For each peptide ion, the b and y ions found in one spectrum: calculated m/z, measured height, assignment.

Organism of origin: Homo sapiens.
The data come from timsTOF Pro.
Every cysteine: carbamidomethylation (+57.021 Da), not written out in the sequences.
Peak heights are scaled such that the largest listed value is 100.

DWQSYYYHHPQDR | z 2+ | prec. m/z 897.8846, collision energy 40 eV
302.114  11 [b(2)], 418.204  26 [y(3)], 430.172  12 [b(3)], 515.257  73 [y(4)], 517.204  28 [b(4)]
652.316  100 [y(5)], 680.267  5 [b(5)], 789.375  30 [y(6)], 843.331  19 [b(6)], 952.438  12 [y(7)]
1006.394  5 [b(7)], 1115.502  5 [y(8)], 1143.453  30 [b(8)], 1280.512  21 [b(9)], 1365.597  30 [y(10)]
1493.656  10 [y(11)]

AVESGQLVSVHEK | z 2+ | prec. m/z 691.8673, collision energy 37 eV
276.155  52 [y(2)], 300.155  52 [b(3)], 387.187  12 [b(4)], 413.214  100 [y(3)], 512.283  51 [y(4)]
572.267  57 [b(6)], 599.315  76 [y(5)], 685.352  27 [b(7)], 698.383  51 [y(6)], 784.420  56 [b(8)]
811.467  26 [y(7)], 996.547  38 [y(9)], 1083.579  38 [y(10)], 1212.622  63 [y(11)], 1236.622  11 [b(12)]

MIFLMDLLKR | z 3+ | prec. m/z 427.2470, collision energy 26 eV
303.214  44 [y(2)], 388.228  68 [y(6)^2+], 392.200  20 [b(3)], 416.298  60 [y(3)], 444.770  48 [y(7)^2+]
518.305  34 [y(8)^2+], 529.382  53 [y(4)], 644.409  38 [y(5)], 775.449  100 [y(6)], 888.534  40 [y(7)]
1035.602  9 [y(8)]

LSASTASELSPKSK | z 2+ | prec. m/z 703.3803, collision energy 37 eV
272.160  30 [b(3)], 359.193  100 [b(4)], 460.240  57 [b(5)], 618.309  67 [b(7)], 946.520  10 [y(9)]
1044.521  24 [b(11)], 1047.568  39 [y(10)], 1134.600  27 [y(11)], 1259.648  24 [b(13)]

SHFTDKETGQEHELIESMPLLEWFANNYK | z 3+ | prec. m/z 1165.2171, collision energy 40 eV
473.214  60 [b(4)], 588.241  42 [b(5)], 609.299  100 [y(5)], 820.371  88 [b(14)^2+], 942.447  62 [y(7)]
984.950  63 [b(17)^2+], 1050.471  38 [b(18)^2+], 1182.073  83 [y(19)^2+], 1276.602  17 [b(22)^2+], 1394.710  90 [y(11)]

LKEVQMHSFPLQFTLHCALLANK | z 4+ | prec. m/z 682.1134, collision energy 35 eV
242.186  100 [b(2)], 261.156  18 [y(2)], 332.193  13 [y(3)], 371.229  42 [b(3)], 433.731  53 [b(7)^2+]
445.277  62 [y(4)], 463.747  31 [y(8)^2+], 470.297  37 [b(4)], 477.247  38 [b(8)^2+], 520.289  35 [y(9)^2+]
550.781  26 [b(9)^2+], 558.361  36 [y(5)], 570.813  30 [y(10)^2+], 598.356  32 [b(5)], 599.308  30 [b(10)^2+]
629.398  25 [y(6)], 644.348  50 [y(11)^2+], 655.850  23 [b(11)^2+], 708.377  79 [y(12)^2+], 719.879  33 [b(12)^2+]
729.396  53 [b(6)], 789.429  56 [y(7)], 813.445  58 [y(14)^2+], 866.455  61 [b(7)], 886.979  16 [y(15)^2+]
926.488  43 [y(8)], 930.495  32 [y(16)^2+], 953.487  26 [b(8)], 969.009  17 [b(16)^2+], 999.025  55 [y(17)^2+]
1039.572  30 [y(9)], 1049.024  53 [b(17)^2+], 1064.545  8 [y(18)^2+], 1084.543  21 [b(18)^2+], 1100.556  33 [b(9)]
1197.627  14 [b(20)^2+], 1287.688  17 [y(11)]

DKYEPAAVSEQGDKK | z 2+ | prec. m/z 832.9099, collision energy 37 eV
244.129  71 [b(2)], 275.208  34 [y(2)], 390.235  32 [y(3)], 407.193  54 [b(3)], 447.256  34 [y(4)]
536.235  100 [b(4)], 575.315  20 [y(5)], 633.288  15 [b(5)], 704.325  32 [b(6)], 704.357  8 [y(6)]
775.362  35 [b(7)], 791.389  51 [y(7)], 874.430  39 [b(8)], 890.458  38 [y(8)], 961.463  16 [b(9)]
961.495  24 [y(9)], 1129.585  49 [y(11)], 1258.627  27 [y(12)]

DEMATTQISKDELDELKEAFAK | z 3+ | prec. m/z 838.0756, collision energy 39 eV
245.077  64 [b(2)], 365.218  80 [y(3)], 376.117  71 [b(3)], 436.255  19 [y(4)], 447.154  92 [b(4)]
468.263  39 [y(8)^2+], 548.202  20 [b(5)], 565.298  75 [y(5)], 582.319  85 [y(10)^2+], 649.250  42 [b(6)]
693.393  88 [y(6)], 731.840  17 [b(13)^2+], 768.401  100 [y(13)^2+], 806.477  80 [y(7)], 868.459  90 [y(15)^2+]
932.489  17 [y(16)^2+], 935.520  78 [y(8)], 977.424  17 [b(9)], 983.012  58 [y(17)^2+], 1033.536  75 [y(18)^2+]
1050.547  36 [y(9)], 1069.055  47 [y(19)^2+], 1199.096  46 [y(21)^2+], 1462.673  17 [b(13)]